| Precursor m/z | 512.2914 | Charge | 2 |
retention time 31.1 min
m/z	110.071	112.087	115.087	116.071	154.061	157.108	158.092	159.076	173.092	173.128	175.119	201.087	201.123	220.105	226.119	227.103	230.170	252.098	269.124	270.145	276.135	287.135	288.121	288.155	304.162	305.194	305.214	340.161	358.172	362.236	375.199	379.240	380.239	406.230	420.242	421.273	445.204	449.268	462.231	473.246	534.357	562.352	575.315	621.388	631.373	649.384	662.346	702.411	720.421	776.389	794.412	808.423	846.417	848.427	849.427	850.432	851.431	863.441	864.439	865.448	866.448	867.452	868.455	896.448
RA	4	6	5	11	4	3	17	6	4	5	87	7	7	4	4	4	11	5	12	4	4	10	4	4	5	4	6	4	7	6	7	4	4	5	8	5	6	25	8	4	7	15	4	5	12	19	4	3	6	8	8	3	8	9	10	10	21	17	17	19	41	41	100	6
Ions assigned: y1 at 175.119 | y2 at 304.162 | y3 at 375.199 | y4 at 462.231 | y5 at 575.315 | y6 at 662.346 | b1 at 362.236 | b2 at 449.268 | b3 at 562.352 | b4 at 649.384 | b5 at 720.421 | y1-H2O at 157.108 | y1-NH3 at 158.092 | y2-NH3 at 287.135 | y3-NH3 at 358.172 | y4-NH3 at 445.204 | b4-H2O at 631.373 | b5-H2O at 702.411 | a2 at 421.273 | a3 at 534.357 | a4 at 621.388 | SLS-H2O internal at 270.145 | SAE internal at 288.121 | SLS internal at 288.155 | immonium R-NH3 at 112.087 | tag ion at 305.214
Candidate peptides:
- [+304.2071]-GSLSAER - 99%
Modified residues: a TMTpro tag on the N-terminus | Precursor mass error: +0.1 ppm | Explained intensity: 39% | From protein: Lambda-crystallin homolog (Cryl1, Q99KP3) | Residues: 64-70 | Taxon: Mus musculus

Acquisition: Origin (species): Mus musculus. The sample: material: chondrocytes; extract: total protein (unenriched); fraction: 08. The digestion used trypsin. MS instrument: Orbitrap Fusion Lumos.